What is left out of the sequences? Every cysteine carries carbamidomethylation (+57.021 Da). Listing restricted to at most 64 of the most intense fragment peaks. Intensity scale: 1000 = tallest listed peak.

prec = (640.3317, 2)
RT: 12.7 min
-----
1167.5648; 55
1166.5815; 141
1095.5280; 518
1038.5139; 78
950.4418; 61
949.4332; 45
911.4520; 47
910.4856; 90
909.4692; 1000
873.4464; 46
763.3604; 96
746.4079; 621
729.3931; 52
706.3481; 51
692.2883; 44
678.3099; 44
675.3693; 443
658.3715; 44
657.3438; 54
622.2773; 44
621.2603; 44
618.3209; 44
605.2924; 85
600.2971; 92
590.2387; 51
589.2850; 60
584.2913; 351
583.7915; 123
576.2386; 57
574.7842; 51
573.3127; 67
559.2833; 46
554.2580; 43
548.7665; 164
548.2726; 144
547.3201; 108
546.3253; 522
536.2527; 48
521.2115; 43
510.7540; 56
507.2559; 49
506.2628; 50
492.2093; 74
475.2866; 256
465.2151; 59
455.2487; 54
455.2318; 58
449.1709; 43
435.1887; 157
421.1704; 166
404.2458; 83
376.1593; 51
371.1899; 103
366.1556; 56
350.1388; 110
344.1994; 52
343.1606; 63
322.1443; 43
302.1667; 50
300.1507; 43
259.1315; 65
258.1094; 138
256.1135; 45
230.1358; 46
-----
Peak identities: 404.2458 = y3; 475.2866 = y4; 546.3253 = y5; 675.3693 = y6; 746.4079 = y7; 909.4692 = y8; 455.2318 = y8^2+; 1038.5139 = y9; 1095.5280 = y10; 548.2726 = y10^2+; 1166.5815 = y11; 583.7915 = y11^2+; 371.1899 = b4; 605.2924 = b6; 259.1315 = y2-NH3; 657.3438 = y6-H2O; 510.7540 = y9-H2O^2+; 574.7842 = y11-H2O^2+; 258.1094 = AGE internal; 343.1606 = AEAA internal; 421.1704 = AGEY internal; 435.1887 = YAEA internal
Candidate peptides:
  LAGEYAEAAKEK | 99%
Modifications: none
Formula: C56H90N14O20
Mass error: +2.6 ppm
Matched intensity: 64%
Cleavages seen: 9 of 11
Precursor neutral mass: 1278.649 Da

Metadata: organism=Adineta vaga. Sample conditions: material: whole animal soluble protein extract. Digestion: trypsin. MS instrument: timsTOF Pro.